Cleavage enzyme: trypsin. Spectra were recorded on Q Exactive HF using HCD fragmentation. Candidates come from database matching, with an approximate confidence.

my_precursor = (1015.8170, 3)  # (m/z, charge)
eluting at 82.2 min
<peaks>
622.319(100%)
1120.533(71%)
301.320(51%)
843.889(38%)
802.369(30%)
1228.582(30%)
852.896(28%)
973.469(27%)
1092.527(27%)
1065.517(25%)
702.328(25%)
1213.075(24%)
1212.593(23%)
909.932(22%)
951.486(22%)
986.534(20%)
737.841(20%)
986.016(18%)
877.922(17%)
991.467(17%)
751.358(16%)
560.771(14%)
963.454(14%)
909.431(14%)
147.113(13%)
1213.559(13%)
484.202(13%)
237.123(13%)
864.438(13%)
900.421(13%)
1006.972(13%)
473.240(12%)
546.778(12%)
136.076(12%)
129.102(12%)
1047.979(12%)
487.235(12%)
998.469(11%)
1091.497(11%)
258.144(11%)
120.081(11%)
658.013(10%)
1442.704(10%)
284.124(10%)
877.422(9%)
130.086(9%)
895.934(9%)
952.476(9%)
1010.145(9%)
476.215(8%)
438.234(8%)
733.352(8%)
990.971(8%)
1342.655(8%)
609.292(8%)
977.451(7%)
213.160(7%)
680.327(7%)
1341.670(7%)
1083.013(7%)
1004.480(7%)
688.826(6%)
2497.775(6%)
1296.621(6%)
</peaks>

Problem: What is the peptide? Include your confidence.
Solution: TYMGLRNHFPGEAETLYNSLEPSYQK
Probability: 0.99
Runners-up: -

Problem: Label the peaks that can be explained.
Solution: 120.081 imm F; 129.102 y(1)-H2O; 130.086 y(1)-NH3; 136.076 imm Y; 147.113 y(1); 237.123 a(2); 258.144 y(2)-NH3; 284.124 internal-PGE; 438.234 y(3); 476.215 internal-PSYQ; 484.202 internal-PGEAE; 487.235 b(8)++; 560.771 b(9)++; 609.292 b(10)++; 622.319 y(5); 702.328 b(12)++; 733.352 y(6)-H2O; 737.841 b(13)++; 751.358 y(6); 802.369 b(14)++; 843.889 b(15)-H2O++; 852.896 b(15)++; 864.438 y(7); 877.422 y(15)-H2O++; 877.922 y(15)-NH3++; 900.421 b(16)-H2O++; 909.431 b(16)++; 909.932 b(16)++ 13C; 951.486 y(8); 963.454 y(17)++; 973.469 b(8); 990.971 b(17)++; 991.467 b(17)++ 13C; 1010.145 prec-NH3+++; 1047.979 b(18)++; 1065.517 y(9); 1091.497 b(19)++; 1120.533 b(9); 1228.582 y(10); 1341.670 y(11); 1442.704 y(12)

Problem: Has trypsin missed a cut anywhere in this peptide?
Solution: The count is 1, after R6.

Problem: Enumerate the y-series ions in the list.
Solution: y1, y3, y5, y6, y7, y8, y9, y10, y11, y12 and y17.